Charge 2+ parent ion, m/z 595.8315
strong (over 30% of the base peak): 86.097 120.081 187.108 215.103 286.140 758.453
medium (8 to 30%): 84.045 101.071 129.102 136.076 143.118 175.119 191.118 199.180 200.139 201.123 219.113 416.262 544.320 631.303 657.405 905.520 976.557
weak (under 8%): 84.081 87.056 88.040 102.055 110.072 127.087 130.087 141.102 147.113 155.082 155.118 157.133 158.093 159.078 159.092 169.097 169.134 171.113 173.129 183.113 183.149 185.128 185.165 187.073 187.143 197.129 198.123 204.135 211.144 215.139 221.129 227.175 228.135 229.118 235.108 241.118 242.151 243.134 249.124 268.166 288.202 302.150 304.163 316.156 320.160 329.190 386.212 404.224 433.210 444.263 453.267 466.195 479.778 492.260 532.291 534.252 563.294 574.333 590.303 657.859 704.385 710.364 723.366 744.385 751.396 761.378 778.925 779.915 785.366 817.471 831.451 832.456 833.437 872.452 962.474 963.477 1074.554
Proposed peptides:
* DVAFTLQQLR (prob. 99%)
Modified residues: none
Molecular formula: C53H87N15O16
Intensity explained: 66%
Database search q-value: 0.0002
Observed mass: 1189.648 Da
Fragment annotation:
| m/z | ion |
|---|---|
| 84.045 | Q-NH3 immonium |
| 86.097 | L/I immonium |
| 88.040 | a1+ |
| 101.071 | Q immonium |
| 120.081 | F immonium |
| 143.118 | internal VA-CO |
| 158.093 | y1-NH3+ |
| 171.113 | internal VA |
| 175.119 | y1+ |
| 187.108 | a2+ |
| 187.143 | internal TL-CO |
| 191.118 | internal AF-CO |
| 197.129 | internal TL-H2O |
| 215.103 | b2+ |
| 215.139 | internal TL |
| 219.113 | internal AF |
| 221.129 | internal FT-CO |
| 242.151 | internal LQ |
| 249.124 | internal FT |
| 286.140 | b3+ |
| 288.202 | y2+ |
| 302.150 | internal AFT-H2O |
| 320.160 | internal AFT |
| 416.262 | y3+ |
| 433.210 | b4+ |
| 444.263 | y7-H2O++ |
| 453.267 | y7++ |
| 479.778 | y8-H2O++ |
| 534.252 | b5+ |
| 544.320 | y4+ |
| 657.405 | y5+ |
| 758.453 | y6+ |
| 905.520 | y7+ |
| 976.557 | y8+ |

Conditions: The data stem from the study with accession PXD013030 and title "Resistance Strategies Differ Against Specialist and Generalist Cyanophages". The sample: organism: Synechococcus; treatment: cyanophage infection. Protease for the digest: trypsin. Precursors were fragmented using HCD; instrument: Q Exactive.